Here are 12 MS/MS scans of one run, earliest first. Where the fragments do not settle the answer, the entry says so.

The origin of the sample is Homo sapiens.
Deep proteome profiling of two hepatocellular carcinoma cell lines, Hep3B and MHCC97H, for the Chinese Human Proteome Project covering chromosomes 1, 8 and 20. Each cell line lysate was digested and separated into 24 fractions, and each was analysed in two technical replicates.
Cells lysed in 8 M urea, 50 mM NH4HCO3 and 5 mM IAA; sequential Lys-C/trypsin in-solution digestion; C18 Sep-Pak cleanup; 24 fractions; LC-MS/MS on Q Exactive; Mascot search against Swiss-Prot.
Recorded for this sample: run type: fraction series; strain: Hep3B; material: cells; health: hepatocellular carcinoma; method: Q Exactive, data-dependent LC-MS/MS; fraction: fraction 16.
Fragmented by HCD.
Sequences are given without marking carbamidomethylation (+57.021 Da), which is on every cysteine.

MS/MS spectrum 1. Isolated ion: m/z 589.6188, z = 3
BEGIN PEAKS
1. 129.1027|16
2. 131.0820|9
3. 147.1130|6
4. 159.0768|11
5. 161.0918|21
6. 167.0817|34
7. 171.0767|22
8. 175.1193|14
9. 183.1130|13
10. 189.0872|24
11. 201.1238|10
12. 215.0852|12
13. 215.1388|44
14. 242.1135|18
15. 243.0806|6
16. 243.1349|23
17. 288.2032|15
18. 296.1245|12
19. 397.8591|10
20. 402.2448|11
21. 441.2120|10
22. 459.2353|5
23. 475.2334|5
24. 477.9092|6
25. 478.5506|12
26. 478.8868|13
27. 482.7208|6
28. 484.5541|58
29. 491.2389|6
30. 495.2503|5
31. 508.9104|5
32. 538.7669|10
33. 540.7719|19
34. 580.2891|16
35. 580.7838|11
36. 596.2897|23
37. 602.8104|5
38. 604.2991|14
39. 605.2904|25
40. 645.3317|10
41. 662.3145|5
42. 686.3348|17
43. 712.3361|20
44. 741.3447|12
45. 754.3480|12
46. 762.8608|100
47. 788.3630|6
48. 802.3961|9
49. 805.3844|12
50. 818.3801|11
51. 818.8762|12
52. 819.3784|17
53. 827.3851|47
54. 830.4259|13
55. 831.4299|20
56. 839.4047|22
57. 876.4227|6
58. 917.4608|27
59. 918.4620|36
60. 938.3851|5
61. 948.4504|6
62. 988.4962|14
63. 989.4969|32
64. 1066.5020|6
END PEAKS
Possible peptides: {"LETTDRPDGHQN[Deamidated]NLR": 0.55, "LETTDRPDGHQ[Deamidated]NNLR": 0.30, "LETTDRPDGHQNN[Deamidated]LR": 0.10}
Species: Homo sapiens
Identified fragments, taking the likeliest candidate: 175.1193 y(1); 215.1388 a(2); 243.1349 b(2); 288.2032 y(2); 402.2448 y(3); 508.9104 y(13)+++; 604.2991 y(10)++; 645.3317 y(5); 712.3361 y(12)++; 754.3480 y(13)-NH3++; 762.8608 y(13)++; 788.3630 b(14)-NH3++; 818.3801 y(14)-H2O++; 818.8762 y(14)-NH3++; 819.3784 y(14)-NH3++ M+1; 827.3851 y(14)++; 839.4047 y(7)

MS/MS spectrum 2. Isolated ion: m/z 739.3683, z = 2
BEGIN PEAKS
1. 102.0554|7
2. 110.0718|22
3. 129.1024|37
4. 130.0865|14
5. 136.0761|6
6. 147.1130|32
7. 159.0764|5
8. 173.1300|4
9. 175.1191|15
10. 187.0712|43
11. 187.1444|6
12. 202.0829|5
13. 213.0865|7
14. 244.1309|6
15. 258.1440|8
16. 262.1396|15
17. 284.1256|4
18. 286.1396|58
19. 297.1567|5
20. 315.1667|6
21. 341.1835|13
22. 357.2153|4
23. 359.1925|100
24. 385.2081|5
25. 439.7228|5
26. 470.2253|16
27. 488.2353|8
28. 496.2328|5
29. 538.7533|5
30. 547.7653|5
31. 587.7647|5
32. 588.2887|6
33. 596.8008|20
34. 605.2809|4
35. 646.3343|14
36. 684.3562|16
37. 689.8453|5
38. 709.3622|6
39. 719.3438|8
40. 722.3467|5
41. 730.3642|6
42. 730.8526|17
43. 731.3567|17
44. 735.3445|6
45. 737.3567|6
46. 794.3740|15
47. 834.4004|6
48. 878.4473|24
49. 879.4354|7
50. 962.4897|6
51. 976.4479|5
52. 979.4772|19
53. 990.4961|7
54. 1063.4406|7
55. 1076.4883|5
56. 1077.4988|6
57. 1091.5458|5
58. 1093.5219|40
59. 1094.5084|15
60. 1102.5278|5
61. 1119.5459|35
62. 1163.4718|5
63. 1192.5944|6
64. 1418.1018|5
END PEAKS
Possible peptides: {"GEVVNTHGPVEPDK": 0.99}
Chemical formula: C63H100N18O23 | Theoretical neutral mass: 1476.7209 Da | Precursor mass error: +0.8 ppm | Intensity explained: 79% | Species: Homo sapiens
Identified fragments: 102.0554 imm(E); 110.0718 imm(H); 129.1024 y(1)-H2O; 130.0865 y(1)-NH3; 147.1130 y(1); 159.0764 a(2); 187.0712 b(2); 213.0865 PD internal; 244.1309 y(2)-H2O; 258.1440 a(3); 262.1396 y(2); 286.1396 b(3); 297.1567 VNT-H2O internal; 315.1667 VNT internal; 341.1835 y(3)-H2O; 357.2153 a(4); 359.1925 y(3); 385.2081 b(4); 439.7228 y(8)++; 470.2253 y(4)-H2O; 488.2353 y(4); 538.7533 y(10)-NH3++; 588.2887 y(11)-NH3++; 596.8008 y(11)++; 646.3343 y(12)++; 684.3562 y(6); 709.3622 a(7); 719.3438 b(7)-H2O; 730.3642 precursor-H2O++; 730.8526 precursor-NH3++; 731.3567 precursor-NH3++ M+1; 737.3567 b(7); 794.3740 b(8); 979.4772 y(9); 990.4961 b(10); 1091.5458 a(11); 1093.5219 y(10); 1119.5459 b(11); 1192.5944 y(11)

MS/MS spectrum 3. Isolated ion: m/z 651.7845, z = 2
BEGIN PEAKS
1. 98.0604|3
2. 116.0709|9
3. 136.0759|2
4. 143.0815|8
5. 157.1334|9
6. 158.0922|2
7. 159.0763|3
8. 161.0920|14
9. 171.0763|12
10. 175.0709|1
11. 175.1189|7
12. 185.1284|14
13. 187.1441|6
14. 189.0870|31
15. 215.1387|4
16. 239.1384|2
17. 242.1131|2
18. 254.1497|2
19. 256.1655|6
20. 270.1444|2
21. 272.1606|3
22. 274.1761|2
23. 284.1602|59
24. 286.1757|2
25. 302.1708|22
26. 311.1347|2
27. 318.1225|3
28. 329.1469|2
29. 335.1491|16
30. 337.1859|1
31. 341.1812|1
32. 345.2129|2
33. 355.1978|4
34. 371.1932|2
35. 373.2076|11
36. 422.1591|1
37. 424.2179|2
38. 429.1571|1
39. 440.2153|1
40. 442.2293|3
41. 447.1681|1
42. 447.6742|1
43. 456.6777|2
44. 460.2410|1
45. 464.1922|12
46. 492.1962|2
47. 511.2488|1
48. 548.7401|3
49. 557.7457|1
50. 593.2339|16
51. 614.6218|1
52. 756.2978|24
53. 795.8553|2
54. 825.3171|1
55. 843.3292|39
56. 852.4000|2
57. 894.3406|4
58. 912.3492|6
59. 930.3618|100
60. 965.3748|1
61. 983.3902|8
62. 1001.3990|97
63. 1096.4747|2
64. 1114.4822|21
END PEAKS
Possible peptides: {"STIASSYEECR": 0.99}
Chemical formula: C52H83N15O22S | Theoretical neutral mass: 1301.5558 Da | Precursor mass error: -1.0 ppm | Intensity explained: 91% | Species: Homo sapiens
Identified fragments: 136.0759 imm(Y); 157.1334 IA-CO internal; 158.0922 y(1)-NH3; 159.0763 AS internal; 161.0920 a(2); 171.0763 b(2)-H2O; 175.0709 SS internal; 175.1189 y(1); 185.1284 IA internal; 187.1441 TI-CO internal; 189.0870 b(2); 215.1387 TI internal; 254.1497 IAS-H2O internal; 272.1606 IAS internal; 274.1761 a(3); 284.1602 b(3)-H2O; 286.1757 TIA internal; 302.1708 b(3); 318.1225 y(2)-NH3; 335.1491 y(2); 345.2129 a(4); 355.1978 b(4)-H2O; 373.2076 b(4); 422.1591 YEE internal; 442.2293 b(5)-H2O; 447.1681 y(3)-NH3; 456.6777 y(7)-H2O++; 460.2410 b(5); 464.1922 y(3); 492.1962 y(8)-H2O++; 548.7401 y(9)-H2O++; 557.7457 y(9)++; 593.2339 y(4); 756.2978 y(5); 825.3171 y(6)-H2O; 843.3292 y(6); 912.3492 y(7)-H2O; 930.3618 y(7); 983.3902 y(8)-H2O; 1001.3990 y(8); 1096.4747 y(9)-H2O; 1114.4822 y(9)

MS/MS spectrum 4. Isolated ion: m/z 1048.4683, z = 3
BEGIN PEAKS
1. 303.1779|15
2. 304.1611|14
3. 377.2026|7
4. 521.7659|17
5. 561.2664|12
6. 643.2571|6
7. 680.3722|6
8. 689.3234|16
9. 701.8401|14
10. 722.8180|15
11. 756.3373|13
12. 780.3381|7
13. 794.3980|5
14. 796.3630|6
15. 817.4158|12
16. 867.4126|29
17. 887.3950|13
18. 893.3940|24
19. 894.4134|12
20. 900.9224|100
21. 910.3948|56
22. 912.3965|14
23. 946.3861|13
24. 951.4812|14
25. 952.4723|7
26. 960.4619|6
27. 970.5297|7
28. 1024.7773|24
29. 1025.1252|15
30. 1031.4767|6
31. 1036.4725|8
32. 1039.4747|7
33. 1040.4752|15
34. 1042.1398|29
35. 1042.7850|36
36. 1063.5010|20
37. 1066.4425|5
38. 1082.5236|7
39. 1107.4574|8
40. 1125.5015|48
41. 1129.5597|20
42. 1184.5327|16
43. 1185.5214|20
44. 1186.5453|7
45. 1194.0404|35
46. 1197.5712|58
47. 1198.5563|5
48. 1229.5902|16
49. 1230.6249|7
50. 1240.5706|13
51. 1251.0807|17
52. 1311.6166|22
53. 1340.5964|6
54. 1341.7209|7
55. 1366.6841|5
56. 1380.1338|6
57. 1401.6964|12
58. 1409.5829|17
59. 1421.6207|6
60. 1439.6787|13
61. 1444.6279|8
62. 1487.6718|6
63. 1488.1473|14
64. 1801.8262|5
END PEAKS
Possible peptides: {"APSEEELHGDQTDFGQGSQSPQKQEEQR isolated at M+1": 0.90}
Chemical formula: C128H196N40O53 | Theoretical neutral mass: 3141.3871 Da | Intensity explained: 34% | Species: Homo sapiens
Identified fragments: 303.1779 y(2); 521.7659 y(8)++; 561.2664 y(4); 643.2571 b(6); 689.3234 y(5); 756.3373 b(7); 817.4158 y(6); 867.4126 y(15)++; 893.3940 b(8); 1039.4747 y(18)++; 1042.1398 precursor-H2O+++; 1125.5015 y(20)++; 1129.5597 y(9); 1185.5214 y(21)-NH3++; 1194.0404 y(21)++; 1240.5706 y(10)-NH3; 1401.6964 y(12); 1409.5829 b(13); 1487.6718 y(26)++

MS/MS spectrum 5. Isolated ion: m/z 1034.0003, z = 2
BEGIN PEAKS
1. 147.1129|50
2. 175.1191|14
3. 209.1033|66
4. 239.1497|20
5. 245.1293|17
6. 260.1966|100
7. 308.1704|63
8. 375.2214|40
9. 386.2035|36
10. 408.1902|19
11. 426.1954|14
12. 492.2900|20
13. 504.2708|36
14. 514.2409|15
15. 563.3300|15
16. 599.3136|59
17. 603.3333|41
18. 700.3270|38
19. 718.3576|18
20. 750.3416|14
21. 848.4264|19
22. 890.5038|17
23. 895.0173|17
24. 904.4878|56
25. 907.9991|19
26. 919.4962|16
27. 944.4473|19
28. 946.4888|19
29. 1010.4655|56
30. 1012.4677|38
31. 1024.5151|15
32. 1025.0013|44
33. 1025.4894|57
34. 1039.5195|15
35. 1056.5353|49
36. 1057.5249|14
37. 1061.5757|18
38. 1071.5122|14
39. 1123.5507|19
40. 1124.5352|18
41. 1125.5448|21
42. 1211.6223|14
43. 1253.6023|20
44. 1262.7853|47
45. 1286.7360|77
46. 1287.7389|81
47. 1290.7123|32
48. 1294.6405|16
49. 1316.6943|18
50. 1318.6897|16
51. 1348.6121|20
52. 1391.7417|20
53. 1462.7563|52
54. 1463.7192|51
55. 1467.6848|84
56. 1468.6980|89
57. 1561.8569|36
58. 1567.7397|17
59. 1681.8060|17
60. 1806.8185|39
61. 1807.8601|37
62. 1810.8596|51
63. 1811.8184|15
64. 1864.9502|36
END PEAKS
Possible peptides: {"KQENVSQEIYEDVEDLK isolated at M+1": 0.90}
Chemical formula: C88H140N22O35 | Theoretical neutral mass: 2064.9851 Da | Intensity explained: 34% | Species: Homo sapiens
Identified fragments: 147.1129 y(1); 239.1497 b(2)-H2O; 260.1966 y(2); 375.2214 y(3); 386.2035 b(3); 504.2708 y(4); 599.3136 b(5); 603.3333 y(5); 718.3576 y(6); 1010.4655 y(8); 1056.5353 b(9); 1123.5507 y(9); 1467.6848 y(12); 1468.6980 y(12) M+1; 1806.8185 b(15)

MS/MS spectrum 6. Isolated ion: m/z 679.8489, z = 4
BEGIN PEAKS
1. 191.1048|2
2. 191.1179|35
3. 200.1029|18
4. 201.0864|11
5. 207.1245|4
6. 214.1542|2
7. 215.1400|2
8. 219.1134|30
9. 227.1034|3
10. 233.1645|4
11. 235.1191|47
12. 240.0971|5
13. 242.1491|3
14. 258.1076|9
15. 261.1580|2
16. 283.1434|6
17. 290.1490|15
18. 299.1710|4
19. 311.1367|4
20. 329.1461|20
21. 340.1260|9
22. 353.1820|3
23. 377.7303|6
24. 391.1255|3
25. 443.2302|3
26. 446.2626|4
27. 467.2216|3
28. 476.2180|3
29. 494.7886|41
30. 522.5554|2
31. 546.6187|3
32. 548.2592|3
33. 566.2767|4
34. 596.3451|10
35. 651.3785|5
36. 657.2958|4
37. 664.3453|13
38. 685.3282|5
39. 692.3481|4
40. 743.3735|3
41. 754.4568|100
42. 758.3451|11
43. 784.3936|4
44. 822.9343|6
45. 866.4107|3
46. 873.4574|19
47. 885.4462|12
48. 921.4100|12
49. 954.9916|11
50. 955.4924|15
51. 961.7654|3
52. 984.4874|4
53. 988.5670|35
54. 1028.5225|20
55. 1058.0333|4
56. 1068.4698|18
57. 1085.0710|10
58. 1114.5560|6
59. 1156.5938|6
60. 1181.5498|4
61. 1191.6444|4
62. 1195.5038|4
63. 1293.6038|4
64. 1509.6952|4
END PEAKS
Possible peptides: {"AFAEQIFYTGFIHSDPHPGNVLVR isolated at M+1": 0.90}
Chemical formula: C127H183N33O34 | Theoretical neutral mass: 2714.3605 Da | Intensity explained: 72% | Species: Homo sapiens
Identified fragments: 191.1179 a(2); 201.0864 AE internal; 207.1245 PH-CO internal; 214.1542 QI-CO internal; 219.1134 b(2); 233.1645 IF-CO internal; 235.1191 PH internal; 240.0971 EQ-H2O internal; 242.1491 QI internal; 258.1076 EQ internal; 261.1580 IF internal; 283.1434 FY-CO internal; 290.1490 b(3); 311.1367 FY internal; 329.1461 AEQ internal; 340.1260 HSD internal; 377.7303 y(7)++; 443.2302 y(12)+++; 446.2626 y(8)++; 494.7886 y(9)++; 664.3453 y(12)++; 754.4568 y(7); 822.9343 y(15)++; 873.4574 y(16)++; 954.9916 y(17)++; 955.4924 y(17)++ M+1; 988.5670 y(9); 1028.5225 y(18)++; 1085.0710 y(19)++

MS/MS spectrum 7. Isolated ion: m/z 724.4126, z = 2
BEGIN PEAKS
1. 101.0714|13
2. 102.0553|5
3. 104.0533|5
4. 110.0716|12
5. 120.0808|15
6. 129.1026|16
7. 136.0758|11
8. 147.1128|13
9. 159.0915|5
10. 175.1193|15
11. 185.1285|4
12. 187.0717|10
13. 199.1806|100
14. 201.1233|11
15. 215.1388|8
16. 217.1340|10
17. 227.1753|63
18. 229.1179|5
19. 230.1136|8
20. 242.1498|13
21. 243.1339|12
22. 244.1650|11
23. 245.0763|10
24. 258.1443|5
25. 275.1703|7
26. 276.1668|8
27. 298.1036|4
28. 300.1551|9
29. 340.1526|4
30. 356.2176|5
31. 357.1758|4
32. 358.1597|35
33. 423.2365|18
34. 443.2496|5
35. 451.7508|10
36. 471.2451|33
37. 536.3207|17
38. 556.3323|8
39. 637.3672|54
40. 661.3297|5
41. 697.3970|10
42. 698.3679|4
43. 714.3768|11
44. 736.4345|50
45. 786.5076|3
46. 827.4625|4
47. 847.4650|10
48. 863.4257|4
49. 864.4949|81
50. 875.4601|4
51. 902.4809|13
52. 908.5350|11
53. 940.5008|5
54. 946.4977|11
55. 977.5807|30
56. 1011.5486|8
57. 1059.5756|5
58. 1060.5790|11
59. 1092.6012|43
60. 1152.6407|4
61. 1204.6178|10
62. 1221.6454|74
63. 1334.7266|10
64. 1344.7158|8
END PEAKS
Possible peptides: {"ILEDIQVTLFTR": 0.99}
Chemical formula: C66H110N16O20 | Theoretical neutral mass: 1446.8082 Da | Precursor mass error: +1.7 ppm | Intensity explained: 74% | Species: Homo sapiens
Identified fragments: 101.0714 imm(Q); 102.0553 imm(E); 120.0808 imm(F); 175.1193 y(1); 199.1806 a(2); 201.1233 VT internal; 215.1388 TL internal; 227.1753 b(2); 229.1179 DI internal; 242.1498 IQ internal; 243.1339 LE internal; 245.0763 ED internal; 276.1668 y(2); 340.1526 LED-H2O internal; 356.2176 b(3); 357.1758 DIQ internal; 358.1597 LED internal; 423.2365 y(3); 443.2496 a(4); 471.2451 b(4); 536.3207 y(4); 637.3672 y(5); 736.4345 y(6); 847.4650 y(7)-NH3; 864.4949 y(7); 977.5807 y(8); 1092.6012 y(9); 1204.6178 y(10)-NH3; 1221.6454 y(10); 1334.7266 y(11)

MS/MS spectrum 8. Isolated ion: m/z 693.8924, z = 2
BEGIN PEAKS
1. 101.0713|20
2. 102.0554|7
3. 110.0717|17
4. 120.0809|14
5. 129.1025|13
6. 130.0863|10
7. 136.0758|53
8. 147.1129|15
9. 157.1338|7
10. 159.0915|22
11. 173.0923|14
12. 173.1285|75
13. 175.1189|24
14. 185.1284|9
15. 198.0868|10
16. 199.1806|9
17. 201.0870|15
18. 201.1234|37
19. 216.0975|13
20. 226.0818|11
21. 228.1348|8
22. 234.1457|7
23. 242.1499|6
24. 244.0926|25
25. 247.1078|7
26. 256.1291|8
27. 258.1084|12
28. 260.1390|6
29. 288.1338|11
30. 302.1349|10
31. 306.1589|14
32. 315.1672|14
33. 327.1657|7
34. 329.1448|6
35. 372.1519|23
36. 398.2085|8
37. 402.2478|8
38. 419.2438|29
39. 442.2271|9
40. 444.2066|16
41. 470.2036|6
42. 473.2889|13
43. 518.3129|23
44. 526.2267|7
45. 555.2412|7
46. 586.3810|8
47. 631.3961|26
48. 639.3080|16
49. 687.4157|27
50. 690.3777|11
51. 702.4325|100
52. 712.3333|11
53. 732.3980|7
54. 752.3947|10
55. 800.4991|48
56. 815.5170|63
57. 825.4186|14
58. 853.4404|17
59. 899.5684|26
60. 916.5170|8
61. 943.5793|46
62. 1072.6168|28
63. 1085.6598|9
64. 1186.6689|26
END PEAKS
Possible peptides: {"SLNEQIALVLMR": 0.99}
Chemical formula: C60H107N17O18S | Theoretical neutral mass: 1385.7701 Da | Precursor mass error: +0.1 ppm | Intensity explained: 57% | Species: Homo sapiens
Identified fragments: 101.0713 imm(Q); 102.0554 imm(E); 157.1338 IA-CO internal; 173.1285 a(2); 175.1189 y(1); 185.1284 IA internal; 201.1234 b(2); 216.0975 NE-CO internal; 226.0818 NE-H2O internal; 228.1348 LN internal; 242.1499 QI internal; 244.0926 NE internal; 258.1084 EQ internal; 306.1589 y(2); 315.1672 b(3); 372.1519 NEQ internal; 419.2438 y(3); 442.2271 EQIA internal; 444.2066 b(4); 518.3129 y(4); 555.2412 b(5)-NH3; 631.3961 y(5); 702.4325 y(6); 815.5170 y(7); 943.5793 y(8); 1072.6168 y(9); 1186.6689 y(10)

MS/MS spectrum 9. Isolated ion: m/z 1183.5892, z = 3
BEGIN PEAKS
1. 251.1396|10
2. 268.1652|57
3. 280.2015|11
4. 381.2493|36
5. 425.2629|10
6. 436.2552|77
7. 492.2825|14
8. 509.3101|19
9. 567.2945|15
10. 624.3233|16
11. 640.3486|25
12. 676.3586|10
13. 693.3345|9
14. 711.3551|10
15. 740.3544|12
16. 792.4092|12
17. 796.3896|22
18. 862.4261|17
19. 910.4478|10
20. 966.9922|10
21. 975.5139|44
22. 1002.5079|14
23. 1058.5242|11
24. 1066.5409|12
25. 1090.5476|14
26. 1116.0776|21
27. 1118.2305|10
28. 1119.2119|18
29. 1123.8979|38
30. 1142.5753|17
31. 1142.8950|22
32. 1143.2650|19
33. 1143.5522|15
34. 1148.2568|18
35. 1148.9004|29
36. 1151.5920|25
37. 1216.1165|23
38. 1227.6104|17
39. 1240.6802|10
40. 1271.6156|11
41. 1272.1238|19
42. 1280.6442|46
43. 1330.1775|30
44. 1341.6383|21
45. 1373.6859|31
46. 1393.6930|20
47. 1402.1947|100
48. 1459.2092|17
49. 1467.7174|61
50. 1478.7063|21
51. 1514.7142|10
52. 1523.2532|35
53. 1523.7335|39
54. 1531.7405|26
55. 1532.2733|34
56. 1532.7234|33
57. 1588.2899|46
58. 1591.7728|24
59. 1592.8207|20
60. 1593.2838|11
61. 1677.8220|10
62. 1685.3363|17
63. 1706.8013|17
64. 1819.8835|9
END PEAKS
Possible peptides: {"[Acetyl]-M[Oxidation]ALIQMGSVEEAVQALIDLHNHDLGENHHLR": 0.98}
Chemical formula: C151H242N46O49S2 | Theoretical neutral mass: 3547.7300 Da | Precursor mass error: +4.4 ppm | Intensity explained: 54% | Species: Homo sapiens
Identified fragments: 425.2629 y(3); 676.3586 y(5); 796.3896 y(13)++; 862.4261 y(7); 910.4478 y(15)++; 966.9922 y(16)++; 975.5139 y(8); 1002.5079 y(17)++; 1066.5409 y(18)++; 1090.5476 y(9); 1116.0776 y(19)++; 1142.5753 y(20)-H2O++; 1151.5920 y(20)++; 1216.1165 y(21)++; 1227.6104 y(10); 1271.6156 y(22)-H2O++; 1272.1238 y(22)-NH3++; 1280.6442 y(22)++; 1330.1775 y(23)++; 1341.6383 y(11); 1373.6859 y(24)++; 1393.6930 y(25)-NH3++; 1402.1947 y(25)++; 1459.2092 y(26)-NH3++; 1467.7174 y(26)++; 1478.7063 y(12); 1523.2532 y(27)-NH3++; 1531.7405 y(27)++; 1588.2899 y(28)++; 1591.7728 y(13); 1706.8013 y(14); 1819.8835 y(15)

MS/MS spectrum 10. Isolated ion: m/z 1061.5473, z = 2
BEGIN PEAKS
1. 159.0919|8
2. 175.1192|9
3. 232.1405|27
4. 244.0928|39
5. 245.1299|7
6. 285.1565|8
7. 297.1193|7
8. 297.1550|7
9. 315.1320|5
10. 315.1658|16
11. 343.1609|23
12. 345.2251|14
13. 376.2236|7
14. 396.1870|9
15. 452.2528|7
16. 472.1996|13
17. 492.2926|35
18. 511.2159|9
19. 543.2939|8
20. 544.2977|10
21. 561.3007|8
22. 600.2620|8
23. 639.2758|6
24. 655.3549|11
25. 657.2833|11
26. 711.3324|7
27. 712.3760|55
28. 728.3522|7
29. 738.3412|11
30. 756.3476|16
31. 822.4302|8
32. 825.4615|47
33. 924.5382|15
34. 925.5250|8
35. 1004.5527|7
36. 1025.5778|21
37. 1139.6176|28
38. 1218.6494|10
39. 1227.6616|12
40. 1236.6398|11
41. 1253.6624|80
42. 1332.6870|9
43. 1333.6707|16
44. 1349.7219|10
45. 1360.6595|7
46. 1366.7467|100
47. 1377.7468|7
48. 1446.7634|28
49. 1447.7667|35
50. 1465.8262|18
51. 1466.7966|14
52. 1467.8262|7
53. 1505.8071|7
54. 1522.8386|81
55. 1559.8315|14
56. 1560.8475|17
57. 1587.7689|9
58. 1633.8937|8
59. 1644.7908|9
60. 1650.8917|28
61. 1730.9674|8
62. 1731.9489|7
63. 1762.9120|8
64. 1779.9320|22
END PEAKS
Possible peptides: {"GDAVEQGVINNTVLGYFIGR": 0.99}
Chemical formula: C94H148N26O30 | Theoretical neutral mass: 2121.0855 Da | Precursor mass error: -2.6 ppm | Intensity explained: 71% | Species: Homo sapiens
Identified fragments: 175.1192 y(1); 232.1405 y(2); 244.0928 b(3); 285.1565 QGV internal; 297.1193 EQG-H2O internal; 315.1320 EQG internal; 315.1658 a(4); 343.1609 b(4); 345.2251 y(3); 472.1996 b(5); 492.2926 y(4); 600.2620 b(6); 639.2758 b(7)-H2O; 655.3549 y(5); 657.2833 b(7); 712.3760 y(6); 728.3522 a(8); 738.3412 b(8)-H2O; 756.3476 b(8); 825.4615 y(7); 924.5382 y(8); 1025.5778 y(9); 1139.6176 y(10); 1236.6398 y(11)-NH3; 1253.6624 y(11); 1349.7219 y(12)-NH3; 1366.7467 y(12); 1465.8262 y(13); 1505.8071 y(14)-NH3; 1522.8386 y(14); 1650.8917 y(15); 1762.9120 y(16)-NH3; 1779.9320 y(16)

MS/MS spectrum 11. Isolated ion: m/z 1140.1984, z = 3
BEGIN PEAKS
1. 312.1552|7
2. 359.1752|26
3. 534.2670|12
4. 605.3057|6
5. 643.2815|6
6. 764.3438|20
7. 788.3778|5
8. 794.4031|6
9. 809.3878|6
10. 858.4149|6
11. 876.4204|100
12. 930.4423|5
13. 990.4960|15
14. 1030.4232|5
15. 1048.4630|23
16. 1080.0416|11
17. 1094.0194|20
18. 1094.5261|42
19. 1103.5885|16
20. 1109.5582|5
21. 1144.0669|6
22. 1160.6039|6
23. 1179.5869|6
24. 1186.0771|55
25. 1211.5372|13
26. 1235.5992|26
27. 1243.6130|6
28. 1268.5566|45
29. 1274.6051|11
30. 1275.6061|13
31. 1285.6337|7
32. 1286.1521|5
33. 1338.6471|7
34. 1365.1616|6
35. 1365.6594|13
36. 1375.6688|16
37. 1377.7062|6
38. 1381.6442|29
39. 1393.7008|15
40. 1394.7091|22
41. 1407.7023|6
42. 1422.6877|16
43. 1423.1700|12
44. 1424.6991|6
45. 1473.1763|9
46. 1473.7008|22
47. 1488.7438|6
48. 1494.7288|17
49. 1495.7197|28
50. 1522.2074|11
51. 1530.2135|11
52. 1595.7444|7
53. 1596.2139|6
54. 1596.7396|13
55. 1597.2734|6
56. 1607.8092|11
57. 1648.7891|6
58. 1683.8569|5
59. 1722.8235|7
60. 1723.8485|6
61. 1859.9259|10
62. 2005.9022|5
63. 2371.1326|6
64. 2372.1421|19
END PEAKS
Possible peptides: {"NLMNTDCVVPDWLHDIILGYGDPSSAHYSK isolated at M+1": 0.85}
Chemical formula: C151H225N39O48S2 | Theoretical neutral mass: 3416.5806 Da | Intensity explained: 59% | Species: Homo sapiens
Identified fragments: 312.1552 VPD internal; 359.1752 b(3); 534.2670 y(4); 605.3057 y(5); 643.2815 PSSAHY internal; 858.4149 y(8)-H2O; 876.4204 y(8); 930.4423 y(17)++; 1030.4232 b(9)-NH3; 1048.4630 y(10); 1080.0416 y(19)++; 1186.0771 y(21)++; 1211.5372 y(11); 1235.5992 y(22)++; 1268.5566 y(12); 1365.1616 y(24)++; 1365.6594 y(24)++ M+1; 1381.6442 y(13); 1422.6877 y(25)++; 1473.1763 y(26)++; 1494.7288 y(14); 1495.7197 y(14) M+1; 1530.2135 y(27)++; 1595.7444 y(28)++; 1607.8092 y(15); 1722.8235 y(16); 1859.9259 y(17); 2371.1326 y(21); 2372.1421 y(21) M+1

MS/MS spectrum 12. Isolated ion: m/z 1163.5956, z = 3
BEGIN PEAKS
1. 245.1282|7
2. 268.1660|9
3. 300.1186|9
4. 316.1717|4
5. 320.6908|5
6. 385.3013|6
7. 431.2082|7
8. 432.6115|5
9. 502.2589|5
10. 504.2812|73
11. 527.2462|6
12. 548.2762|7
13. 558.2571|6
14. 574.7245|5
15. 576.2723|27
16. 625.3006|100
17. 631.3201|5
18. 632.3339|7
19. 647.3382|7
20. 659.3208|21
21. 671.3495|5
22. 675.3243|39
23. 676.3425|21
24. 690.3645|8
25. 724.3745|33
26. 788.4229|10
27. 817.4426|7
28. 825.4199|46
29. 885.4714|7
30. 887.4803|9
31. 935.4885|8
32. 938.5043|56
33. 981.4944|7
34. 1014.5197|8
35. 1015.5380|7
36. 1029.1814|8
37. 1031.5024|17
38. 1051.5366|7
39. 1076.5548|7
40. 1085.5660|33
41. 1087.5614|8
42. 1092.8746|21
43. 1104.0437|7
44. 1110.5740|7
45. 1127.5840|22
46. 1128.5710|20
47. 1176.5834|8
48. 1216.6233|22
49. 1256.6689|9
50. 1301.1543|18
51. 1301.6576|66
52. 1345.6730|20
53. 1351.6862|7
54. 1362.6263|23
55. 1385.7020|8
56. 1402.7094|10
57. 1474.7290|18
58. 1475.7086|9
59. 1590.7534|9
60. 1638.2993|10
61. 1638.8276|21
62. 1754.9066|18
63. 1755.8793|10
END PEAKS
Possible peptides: {"LVPDSLYVPFKEPSQ[Deamidated]SLLEEMFLTVPESHR": 0.55, "LVPDSLYVPFKEPSQSLLEEMFLTVPESHR isolated at M+1": 0.35}
Species: Homo sapiens
Identified fragments, taking the likeliest candidate: 245.1282 PF internal; 300.1186 PDS internal; 625.3006 y(5); 724.3745 y(6); 788.4229 b(7); 825.4199 y(7); 887.4803 b(8); 938.5043 y(8); 1085.5660 y(9); 1092.8746 y(28)+++; 1128.5710 b(20)-NH3++; 1216.6233 y(10); 1301.6576 y(22)++; 1345.6730 y(11); 1638.8276 y(28)++